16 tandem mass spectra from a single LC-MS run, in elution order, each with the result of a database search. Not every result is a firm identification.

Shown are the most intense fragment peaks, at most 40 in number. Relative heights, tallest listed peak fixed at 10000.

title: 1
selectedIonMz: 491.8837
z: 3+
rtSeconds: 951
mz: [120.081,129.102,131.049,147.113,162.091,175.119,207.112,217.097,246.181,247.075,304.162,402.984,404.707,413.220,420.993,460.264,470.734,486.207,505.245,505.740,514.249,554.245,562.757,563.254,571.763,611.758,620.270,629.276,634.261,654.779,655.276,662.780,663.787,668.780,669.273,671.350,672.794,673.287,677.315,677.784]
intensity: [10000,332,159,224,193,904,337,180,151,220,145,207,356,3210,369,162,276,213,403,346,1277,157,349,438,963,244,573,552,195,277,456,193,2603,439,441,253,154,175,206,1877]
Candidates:
* FS(-18.01)DDSDHVERER - 0.55
* FSD(-18.01)DSDHVERER - 0.25
* FSDD(-18.01)SDHVERER - 0.10
Positional isomers that this scan does not fully resolve.
Annotation, assuming the first: imm F = 120.08, y(1) = 175.12, b(2) = 217.10, y(2) = 304.16, y(6)-NH3(2+) = 404.71, y(6)(2+) = 413.22, y(3) = 460.26, y(7)(2+) = 470.73, parent-NH3(3+) = 486.21, y(8)-H2O(2+) = 505.25, y(8)-NH3(2+) = 505.74, y(8)(2+) = 514.25, y(9)-H2O(2+) = 562.76, y(9)-NH3(2+) = 563.25, y(9)(2+) = 571.76, y(10)-H2O(2+) = 620.27, y(10)(2+) = 629.28, y(11)-H2O(2+) = 654.78, y(11)-NH3(2+) = 655.28, y(11)(2+) = 663.79, y(5)-NH3 = 671.35

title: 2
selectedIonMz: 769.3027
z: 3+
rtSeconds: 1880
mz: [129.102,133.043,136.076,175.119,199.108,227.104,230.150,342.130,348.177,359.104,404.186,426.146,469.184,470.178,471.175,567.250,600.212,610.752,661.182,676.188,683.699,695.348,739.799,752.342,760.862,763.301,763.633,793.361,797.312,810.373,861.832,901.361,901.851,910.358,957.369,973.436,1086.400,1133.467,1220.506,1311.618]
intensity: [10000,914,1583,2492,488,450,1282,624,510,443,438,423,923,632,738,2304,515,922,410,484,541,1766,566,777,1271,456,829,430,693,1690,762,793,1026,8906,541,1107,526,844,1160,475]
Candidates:
* C(+57.02)N(-17.03)TKPEDEESC(+57.02)YDKYNDR - 0.70
Annotation: a(1) = 133.04, imm Y = 136.08, y(1) = 175.12, int(PE-CO) = 199.11, int(PE) = 227.10, int(TK) = 230.15, int(PED) = 342.13, y(5)(2+) = 348.18, b(3) = 359.10, y(3) = 404.19, b(4)-H2O = 469.18, b(4)-NH3 = 470.18, int(PEDE) = 471.18, y(4) = 567.25, int(PEDEE) = 600.21, y(9)(2+) = 610.75, y(5) = 695.35, y(11)(2+) = 739.80, parent-H2O(3+) = 763.30, parent-NH3(3+) = 763.63, y(12)(2+) = 797.31, y(6) = 810.37, y(13)(2+) = 861.83, y(14)-H2O(2+) = 901.36, y(14)-NH3(2+) = 901.85, y(14)(2+) = 910.36, b(8) = 957.37, y(7) = 973.44, b(9) = 1086.40, y(8) = 1133.47, y(9) = 1220.51

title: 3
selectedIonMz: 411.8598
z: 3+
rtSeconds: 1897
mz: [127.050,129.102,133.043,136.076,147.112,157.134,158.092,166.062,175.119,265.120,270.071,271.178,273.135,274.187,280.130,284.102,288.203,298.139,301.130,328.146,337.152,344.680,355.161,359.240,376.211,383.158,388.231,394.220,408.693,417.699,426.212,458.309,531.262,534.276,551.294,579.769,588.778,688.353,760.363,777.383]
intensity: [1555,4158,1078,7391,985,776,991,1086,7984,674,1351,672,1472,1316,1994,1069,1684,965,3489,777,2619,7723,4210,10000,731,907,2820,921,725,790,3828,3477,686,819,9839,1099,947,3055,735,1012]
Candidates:
* GDD(-18.01)IYHYNVR - 0.80
* GD(-18.01)DIYHYNVR - 0.05
Positional isomers that this scan does not fully resolve.
Annotation, assuming the first: imm Y = 136.08, y(1)-NH3 = 158.09, y(1) = 175.12, b(3) = 270.07, int(YH-CO) = 273.14, y(2) = 274.19, int(YH) = 301.13, y(5)(2+) = 344.68, a(4) = 355.16, b(4) = 383.16, y(3) = 388.23, y(6)-NH3(2+) = 417.70, y(6)(2+) = 426.21, y(8)(2+) = 531.26, y(4) = 551.29, y(9)-H2O(2+) = 579.77, y(9)(2+) = 588.78, y(5) = 688.35

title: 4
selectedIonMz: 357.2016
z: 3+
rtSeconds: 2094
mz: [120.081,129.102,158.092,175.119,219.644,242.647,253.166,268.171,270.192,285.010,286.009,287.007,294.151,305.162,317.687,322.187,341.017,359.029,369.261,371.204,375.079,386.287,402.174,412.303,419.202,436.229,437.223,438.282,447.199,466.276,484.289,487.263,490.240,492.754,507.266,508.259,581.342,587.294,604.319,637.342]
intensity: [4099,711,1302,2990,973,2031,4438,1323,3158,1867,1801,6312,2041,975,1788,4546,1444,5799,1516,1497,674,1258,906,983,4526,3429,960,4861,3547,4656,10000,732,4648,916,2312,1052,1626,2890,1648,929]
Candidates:
* LRVD(-18.01)PANFR - 0.90
Explained intensity: 54%
Source protein: Globin domain-containing protein (LOC127357144, A0A8P4KR17)
Position in protein: 107-115
Protein's organism: Dicentrarchus labrax
Annotation: imm F = 120.08, y(1)-NH3 = 158.09, y(1) = 175.12, b(2)-NH3 = 253.17, b(2) = 270.19, y(5)-NH3(2+) = 294.15, y(2)-NH3 = 305.16, b(6)(2+) = 317.69, y(2) = 322.19, b(3) = 369.26, y(3)-NH3 = 419.20, y(3) = 436.23, a(4) = 438.28, b(4) = 466.28, y(4)-NH3 = 490.24, y(4) = 507.27, y(5)-NH3 = 587.29, y(5) = 604.32

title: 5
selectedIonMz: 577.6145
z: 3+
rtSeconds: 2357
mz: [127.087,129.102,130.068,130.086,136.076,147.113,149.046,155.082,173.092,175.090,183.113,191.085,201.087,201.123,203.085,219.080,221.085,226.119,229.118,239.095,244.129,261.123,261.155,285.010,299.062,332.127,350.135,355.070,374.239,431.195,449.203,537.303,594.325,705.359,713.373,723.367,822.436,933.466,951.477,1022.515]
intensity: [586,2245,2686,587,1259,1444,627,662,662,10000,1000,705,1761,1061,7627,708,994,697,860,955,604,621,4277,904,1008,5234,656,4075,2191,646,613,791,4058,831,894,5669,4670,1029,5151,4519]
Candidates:
* M(+15.99)ASPYVEEYKEQLK - 0.35
* MASP(+15.99)YVEEYKEQLK - 0.05
Positional isomers that this scan does not fully resolve.
Annotation, assuming the first: y(1)-H2O = 129.10, y(1)-NH3 = 130.09, imm Y = 136.08, y(1) = 147.11, b(2)-CH4SO = 155.08, a(2) = 191.09, b(2) = 219.08, y(11)(2+) = 713.37

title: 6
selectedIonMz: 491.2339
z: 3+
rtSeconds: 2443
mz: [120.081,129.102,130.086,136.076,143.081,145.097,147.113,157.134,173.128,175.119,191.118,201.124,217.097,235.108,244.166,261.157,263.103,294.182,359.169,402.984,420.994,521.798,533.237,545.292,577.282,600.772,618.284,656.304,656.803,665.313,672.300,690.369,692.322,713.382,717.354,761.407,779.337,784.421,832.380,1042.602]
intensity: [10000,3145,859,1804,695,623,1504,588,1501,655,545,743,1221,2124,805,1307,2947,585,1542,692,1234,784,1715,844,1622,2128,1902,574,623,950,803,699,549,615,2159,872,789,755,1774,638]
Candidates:
* AAAHYTLIEGYPK with a calcium ion in place of two protons (+37.947 Da) (unlocalised) - 0.40
Annotation: y(1)-H2O = 129.10, y(1)-NH3 = 130.09, imm Y = 136.08, b(2) = 143.08, y(1) = 147.11, y(2) = 244.17, b(10)(2+) = 533.24, y(11)-H2O(2+) = 656.30, y(11)-NH3(2+) = 656.80, y(11)(2+) = 665.31, y(12)-NH3(2+) = 692.32

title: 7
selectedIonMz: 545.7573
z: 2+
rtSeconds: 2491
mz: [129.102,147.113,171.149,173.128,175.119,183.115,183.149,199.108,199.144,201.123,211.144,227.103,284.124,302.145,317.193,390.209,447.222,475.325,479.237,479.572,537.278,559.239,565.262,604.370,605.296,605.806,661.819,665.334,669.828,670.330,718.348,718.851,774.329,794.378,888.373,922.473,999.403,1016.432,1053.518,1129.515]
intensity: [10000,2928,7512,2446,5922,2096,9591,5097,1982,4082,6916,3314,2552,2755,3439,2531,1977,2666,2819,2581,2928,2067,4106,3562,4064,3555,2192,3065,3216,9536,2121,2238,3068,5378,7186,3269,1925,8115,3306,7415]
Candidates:
* C(+39.99)DDLESLKK - 0.35
Annotation: y(1)-H2O = 129.10, y(1) = 147.11, y(4) = 475.33, y(5) = 604.37

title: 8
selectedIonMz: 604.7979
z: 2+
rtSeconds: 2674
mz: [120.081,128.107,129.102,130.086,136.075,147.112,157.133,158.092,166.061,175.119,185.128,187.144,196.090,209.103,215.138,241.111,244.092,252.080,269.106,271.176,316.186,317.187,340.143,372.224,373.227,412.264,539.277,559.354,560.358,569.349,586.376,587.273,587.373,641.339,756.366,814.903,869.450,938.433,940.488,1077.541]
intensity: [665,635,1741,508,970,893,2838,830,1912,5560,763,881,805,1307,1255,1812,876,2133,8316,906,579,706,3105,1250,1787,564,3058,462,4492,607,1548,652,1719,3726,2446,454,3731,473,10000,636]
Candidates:
* MHAIN(+0.98)GFVYR - 0.99
Explained intensity: 64%
Source protein: Hephaestin (cp, A0A8C4EIT7)
Position in protein: 606-615
Protein's organism: Dicentrarchus labrax
Annotation: imm F = 120.08, imm Y = 136.08, int(AI-CO) = 157.13, y(1)-NH3 = 158.09, y(1) = 175.12, int(AI) = 185.13, int(HA) = 209.10, a(2) = 241.11, b(2) = 269.11, b(3) = 340.14, y(9)(2+) = 539.28, y(5) = 641.34, y(6) = 756.37, y(7) = 869.45, y(8) = 940.49, y(9) = 1077.54

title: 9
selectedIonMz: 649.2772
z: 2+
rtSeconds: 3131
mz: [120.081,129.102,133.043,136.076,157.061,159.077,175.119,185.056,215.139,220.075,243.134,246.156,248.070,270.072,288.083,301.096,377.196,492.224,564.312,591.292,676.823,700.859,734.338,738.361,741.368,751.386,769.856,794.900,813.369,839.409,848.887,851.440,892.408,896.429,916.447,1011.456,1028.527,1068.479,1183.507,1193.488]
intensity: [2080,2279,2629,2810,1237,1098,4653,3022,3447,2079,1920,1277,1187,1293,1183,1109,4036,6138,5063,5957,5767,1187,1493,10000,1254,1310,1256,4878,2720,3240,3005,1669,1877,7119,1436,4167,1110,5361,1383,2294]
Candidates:
* NN(+0.98)GDGTFVDMAR - 0.98
Explained intensity: 50%
Annotation: imm F = 120.08, int(GT) = 159.08, y(1) = 175.12, y(2) = 246.16, b(3)-NH3 = 270.07, int(N(+0.98)GD) = 288.08, y(3) = 377.20, y(4) = 492.22, y(5) = 591.29, y(6) = 738.36, y(7) = 839.41, y(8) = 896.43, y(9) = 1011.46, y(10) = 1068.48, y(11) = 1183.51

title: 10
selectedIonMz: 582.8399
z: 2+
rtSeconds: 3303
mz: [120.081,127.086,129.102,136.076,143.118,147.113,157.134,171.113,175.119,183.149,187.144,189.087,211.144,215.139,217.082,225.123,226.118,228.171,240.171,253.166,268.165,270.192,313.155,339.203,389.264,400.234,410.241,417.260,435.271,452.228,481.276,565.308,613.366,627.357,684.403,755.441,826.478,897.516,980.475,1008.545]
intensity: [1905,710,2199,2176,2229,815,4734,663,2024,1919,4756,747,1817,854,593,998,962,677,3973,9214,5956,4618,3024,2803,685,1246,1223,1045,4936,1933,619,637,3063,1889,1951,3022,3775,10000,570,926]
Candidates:
* (+26.02)-LQAAAAPLVER - 0.90
Explained intensity: 44%
Source protein: Apolipoprotein A-II (apoa2, A0A8P4KSP4)
Position in protein: 51-61
Protein's organism: Dicentrarchus labrax
Annotation: y(1) = 175.12, int(PL-CO) = 183.15, int(PL) = 211.14, a(2) = 240.17, b(2) = 268.17, b(3) = 339.20, b(4) = 410.24, b(5) = 481.28, y(5) = 613.37, y(6) = 684.40, y(7) = 755.44, y(8) = 826.48, y(9) = 897.52, y(10)-NH3 = 1008.55

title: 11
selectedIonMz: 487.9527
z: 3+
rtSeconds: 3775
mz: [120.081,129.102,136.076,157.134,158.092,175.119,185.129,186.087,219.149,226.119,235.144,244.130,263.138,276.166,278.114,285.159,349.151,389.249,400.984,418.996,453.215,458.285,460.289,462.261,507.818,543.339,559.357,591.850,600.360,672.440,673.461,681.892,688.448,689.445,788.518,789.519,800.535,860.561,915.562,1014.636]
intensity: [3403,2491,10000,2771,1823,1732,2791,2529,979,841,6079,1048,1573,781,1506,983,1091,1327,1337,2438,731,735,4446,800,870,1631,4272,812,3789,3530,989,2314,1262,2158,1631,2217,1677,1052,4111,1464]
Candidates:
* VYNAVDKLVALTR - 0.75
Annotation: imm Y = 136.08, int(AL-CO) = 157.13, y(1)-NH3 = 158.09, y(1) = 175.12, int(AL) = 185.13, int(NA) = 186.09, a(2) = 235.14, int(DK) = 244.13, b(2) = 263.14, y(2) = 276.17, int(YN) = 278.11, int(YNA) = 349.15, y(3) = 389.25, y(8)(2+) = 458.29, y(4) = 460.29, y(9)(2+) = 507.82, y(10)(2+) = 543.34, y(5) = 559.36, y(11)-NH3(2+) = 591.85, y(11)(2+) = 600.36, y(6) = 672.44, y(12)(2+) = 681.89, y(7) = 800.54, y(8) = 915.56, y(9) = 1014.64

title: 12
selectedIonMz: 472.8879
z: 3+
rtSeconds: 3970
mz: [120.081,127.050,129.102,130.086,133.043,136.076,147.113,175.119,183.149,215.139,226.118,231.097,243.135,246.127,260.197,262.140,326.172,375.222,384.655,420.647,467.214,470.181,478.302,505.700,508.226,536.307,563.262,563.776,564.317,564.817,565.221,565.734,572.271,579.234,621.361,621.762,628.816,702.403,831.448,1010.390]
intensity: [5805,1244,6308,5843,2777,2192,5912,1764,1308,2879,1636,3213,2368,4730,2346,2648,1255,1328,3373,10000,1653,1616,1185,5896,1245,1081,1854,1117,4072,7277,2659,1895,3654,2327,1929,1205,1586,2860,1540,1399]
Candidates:
* C(+57.02)LVEGAGDVAFIK with a calcium ion in place of two protons (+37.947 Da) (unlocalised) - 0.90
Annotation: imm F = 120.08, y(1)-H2O = 129.10, y(1)-NH3 = 130.09, a(1) = 133.04, y(1) = 147.11, a(2) = 246.13, y(2) = 260.20, parent-NH3(3+) = 467.21, y(4) = 478.30, y(11)-H2O(2+) = 563.26, y(11)(2+) = 572.27, y(12)(2+) = 628.82, b(10) = 1010.39

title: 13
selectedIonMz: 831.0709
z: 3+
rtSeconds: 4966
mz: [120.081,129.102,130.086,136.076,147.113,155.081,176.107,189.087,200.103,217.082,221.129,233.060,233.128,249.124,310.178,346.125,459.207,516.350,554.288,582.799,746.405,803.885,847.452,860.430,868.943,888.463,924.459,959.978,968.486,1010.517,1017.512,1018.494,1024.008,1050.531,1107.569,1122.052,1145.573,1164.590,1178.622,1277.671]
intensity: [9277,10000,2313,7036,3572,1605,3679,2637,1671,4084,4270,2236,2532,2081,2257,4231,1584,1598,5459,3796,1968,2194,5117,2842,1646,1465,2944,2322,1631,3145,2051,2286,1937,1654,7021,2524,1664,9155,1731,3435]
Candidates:
* FTYEDHLYMIKDDHLFLYK - 0.90
Explained intensity: 35%
Source protein: Hemopexin (D5A7I0)
Position in protein: 292-310
Protein's organism: Dicentrarchus labrax
Annotation: imm F = 120.08, y(1)-H2O = 129.10, y(1)-NH3 = 130.09, imm Y = 136.08, y(1) = 147.11, a(2) = 221.13, b(2) = 249.12, y(2) = 310.18, y(8) = 1050.53, y(17)(2+) = 1122.05, y(9) = 1178.62

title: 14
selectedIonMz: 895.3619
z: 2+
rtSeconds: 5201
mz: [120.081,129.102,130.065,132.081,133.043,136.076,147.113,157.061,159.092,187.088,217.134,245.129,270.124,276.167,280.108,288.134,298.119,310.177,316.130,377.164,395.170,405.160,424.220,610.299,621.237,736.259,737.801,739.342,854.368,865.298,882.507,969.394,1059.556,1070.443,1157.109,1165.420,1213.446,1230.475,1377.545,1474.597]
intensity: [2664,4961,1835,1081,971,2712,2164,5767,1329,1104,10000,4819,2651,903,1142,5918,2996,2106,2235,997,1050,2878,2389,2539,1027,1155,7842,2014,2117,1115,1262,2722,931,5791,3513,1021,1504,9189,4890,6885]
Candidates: unassigned

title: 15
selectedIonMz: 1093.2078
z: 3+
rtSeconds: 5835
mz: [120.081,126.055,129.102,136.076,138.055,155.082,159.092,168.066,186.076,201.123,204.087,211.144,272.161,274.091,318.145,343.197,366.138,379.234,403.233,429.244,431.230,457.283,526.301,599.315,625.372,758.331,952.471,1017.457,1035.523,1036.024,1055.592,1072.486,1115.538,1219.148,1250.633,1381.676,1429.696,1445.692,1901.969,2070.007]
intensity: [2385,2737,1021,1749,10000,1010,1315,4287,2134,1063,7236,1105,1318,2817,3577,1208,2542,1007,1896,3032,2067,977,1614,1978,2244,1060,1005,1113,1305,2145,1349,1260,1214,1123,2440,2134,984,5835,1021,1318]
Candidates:
* SLAAC(+57.02)SWPGYIPAPLFVPYISGSM(+15.99)HQPGQK isolated at M+2 - 0.85
Explained intensity: 51%
Source protein: SHSP domain-containing protein (A0A8P4K4R6)
Position in protein: 60-89
Protein's organism: Dicentrarchus labrax
Annotation: imm F = 120.08, y(1)-H2O = 129.10, imm Y = 136.08, imm W = 159.09, b(2) = 201.12, b(3) = 272.16, int(PGY) = 318.15, b(4) = 343.20, int(IPAP) = 379.23, y(4) = 429.24, int(PGYI) = 431.23, int(PLFV) = 457.28, int(PAPLF) = 526.30, int(PGYIPA) = 599.32, int(PAPLFV) = 625.37, b(7)-H2O = 758.33, y(19)(2+) = 1035.52, y(19)(2+) 13C = 1036.02, y(10) = 1072.49, y(23)(2+) = 1250.63, y(13)-CH4SO = 1381.68, y(13) = 1445.69, y(17) = 1901.97, y(19) = 2070.01

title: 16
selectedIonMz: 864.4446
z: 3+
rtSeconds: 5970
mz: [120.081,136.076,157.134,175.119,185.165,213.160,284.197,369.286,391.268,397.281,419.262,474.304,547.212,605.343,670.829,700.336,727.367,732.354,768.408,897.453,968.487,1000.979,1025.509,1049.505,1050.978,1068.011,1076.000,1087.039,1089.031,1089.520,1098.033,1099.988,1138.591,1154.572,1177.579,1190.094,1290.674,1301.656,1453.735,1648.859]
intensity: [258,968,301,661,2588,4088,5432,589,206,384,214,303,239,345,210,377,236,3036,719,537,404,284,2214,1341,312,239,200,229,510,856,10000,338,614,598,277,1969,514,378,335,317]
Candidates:
* LVALPPNTDSFLYLGAEYMSIVR + a sodium ion in place of a proton (+21.982 Da) (site open) - 0.90
Annotation: imm F = 120.08, imm Y = 136.08, y(1) = 175.12, a(2) = 185.17, b(2) = 213.16, b(3) = 284.20, a(4) = 369.29, b(4) = 397.28, y(4) = 474.30, int(PPNTD(+21.98)) = 547.21, y(5) = 605.34, y(6) = 768.41, y(7) = 897.45, y(8) = 968.49, y(17)(2+) = 1000.98, y(9) = 1025.51, y(18)(2+) = 1049.51, y(19)-H2O(2+) = 1089.03, y(19)-NH3(2+) = 1089.52, y(19)(2+) = 1098.03, y(10) = 1138.59, y(20)(2+) = 1154.57, b(11) = 1177.58, y(21)(2+) = 1190.09, b(12) = 1290.67, y(11) = 1301.66, b(13) = 1453.74, y(14) = 1648.86

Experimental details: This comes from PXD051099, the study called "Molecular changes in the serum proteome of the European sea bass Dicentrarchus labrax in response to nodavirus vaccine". Origin (species): Dicentrarchus labrax. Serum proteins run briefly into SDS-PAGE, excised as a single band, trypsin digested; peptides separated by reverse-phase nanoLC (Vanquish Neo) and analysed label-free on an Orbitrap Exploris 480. Experimental condition: material: blood serum. The digestion used trypsin. What were the spectra measured on? Orbitrap Exploris 480.